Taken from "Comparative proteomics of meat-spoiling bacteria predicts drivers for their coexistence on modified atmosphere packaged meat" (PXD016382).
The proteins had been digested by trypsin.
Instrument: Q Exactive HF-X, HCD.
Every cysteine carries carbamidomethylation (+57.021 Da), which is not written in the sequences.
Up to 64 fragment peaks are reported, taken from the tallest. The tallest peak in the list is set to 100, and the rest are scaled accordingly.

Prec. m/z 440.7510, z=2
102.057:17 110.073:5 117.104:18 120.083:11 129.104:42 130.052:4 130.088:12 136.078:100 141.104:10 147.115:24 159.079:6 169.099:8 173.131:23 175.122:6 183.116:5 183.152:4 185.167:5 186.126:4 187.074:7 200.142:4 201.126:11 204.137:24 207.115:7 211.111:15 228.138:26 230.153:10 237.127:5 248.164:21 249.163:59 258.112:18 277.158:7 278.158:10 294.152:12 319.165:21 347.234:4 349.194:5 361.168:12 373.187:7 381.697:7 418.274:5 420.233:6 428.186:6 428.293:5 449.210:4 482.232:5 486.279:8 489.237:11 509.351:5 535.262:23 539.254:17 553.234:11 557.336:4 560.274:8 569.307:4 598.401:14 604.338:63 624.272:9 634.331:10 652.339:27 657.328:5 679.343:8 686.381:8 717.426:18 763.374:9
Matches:
* YLGEAVTK (near certain)
Matched intensity: 46% | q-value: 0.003 | Organism: Brochothrix thermosphacta | Stretches of unproven order: G3-E4
Explained peaks:
102.057 17 immonium E
110.073 5 ?
117.104 18 ?
120.083 11 ?
129.104 42 y1-H2O+
130.052 4 ?
130.088 12 y1-NH3+
136.078 100 immonium Y
141.104 10 ?
147.115 24 y1+
159.079 6 ?
169.099 8 ?
173.131 23 ?
175.122 6 ?
183.116 5 ?
183.152 4 ?
185.167 5 ?
186.126 4 ?
187.074 7 ?
200.142 4 ?
201.126 11 y4-NH3++
204.137 24 ?
207.115 7 ?
211.111 15 ?
228.138 26 ?
230.153 10 y2-H2O+
237.127 5 ?
248.164 21 y2+
249.163 59 a2+
258.112 18 int GEA
277.158 7 b2+
278.158 10 ?
294.152 12 ?
319.165 21 ?
347.234 4 y3+
349.194 5 ?
361.168 12 ?
373.187 7 ?
381.697 7 ?
418.274 5 y4+
420.233 6 ?
428.186 6 ?
428.293 5 ?
449.210 4 ?
482.232 5 ?
486.279 8 ?
489.237 11 ?
509.351 5 ?
535.262 23 ?
539.254 17 ?
553.234 11 ?
557.336 4 ?
560.274 8 ?
569.307 4 ?
598.401 14 ?
604.338 63 y6+
624.272 9 ?
634.331 10 ?
652.339 27 ?
657.328 5 ?
679.343 8 ?
686.381 8 ?
717.426 18 y7+
763.374 9 ?